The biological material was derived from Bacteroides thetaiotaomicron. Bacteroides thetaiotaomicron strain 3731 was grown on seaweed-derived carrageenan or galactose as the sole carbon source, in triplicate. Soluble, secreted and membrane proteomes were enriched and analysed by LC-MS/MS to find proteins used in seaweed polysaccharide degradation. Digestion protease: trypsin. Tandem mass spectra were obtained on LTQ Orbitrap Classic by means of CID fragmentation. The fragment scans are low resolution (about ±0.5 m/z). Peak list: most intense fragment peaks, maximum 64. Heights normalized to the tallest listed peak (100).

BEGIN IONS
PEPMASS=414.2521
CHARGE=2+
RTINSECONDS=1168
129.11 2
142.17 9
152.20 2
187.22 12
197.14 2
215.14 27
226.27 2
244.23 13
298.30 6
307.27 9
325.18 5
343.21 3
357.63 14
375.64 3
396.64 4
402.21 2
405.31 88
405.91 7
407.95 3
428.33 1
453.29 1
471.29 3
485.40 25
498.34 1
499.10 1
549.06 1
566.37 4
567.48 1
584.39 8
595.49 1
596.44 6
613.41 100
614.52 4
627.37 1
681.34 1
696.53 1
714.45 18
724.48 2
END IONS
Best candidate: ITQGALPK (almost certain, 99%)
PTMs: none; Elemental formula: C37H66N10O11; Precursor mass error: -1.9 ppm; Cleavages seen: 5 of 7; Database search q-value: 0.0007; From protein: Thioredoxin (trxA, A0A0P0ET65); Position in protein: 138-145; Organism: Bacteroides thetaiotaomicron; Stretches of unproven order: G4-A5, P7-K8
Peaks accounted for:
- y2, 244.23
- y5, 485.40
- y6, 613.41
- y6^2+, 307.27
- y7, 714.45
- y7^2+, 357.63
- b2, 215.14
- b3, 343.21
- b5, 471.29
- b6, 584.39
- y2-H2O, 226.27
- y6-NH3, 596.44
- b3-H2O, 325.18
- b5-H2O, 453.29
- b6-H2O, 566.37
- a2, 187.22
- parent-H2O^2+, 405.31
- b6-H2O 13C, 567.48
- y6 13C, 614.52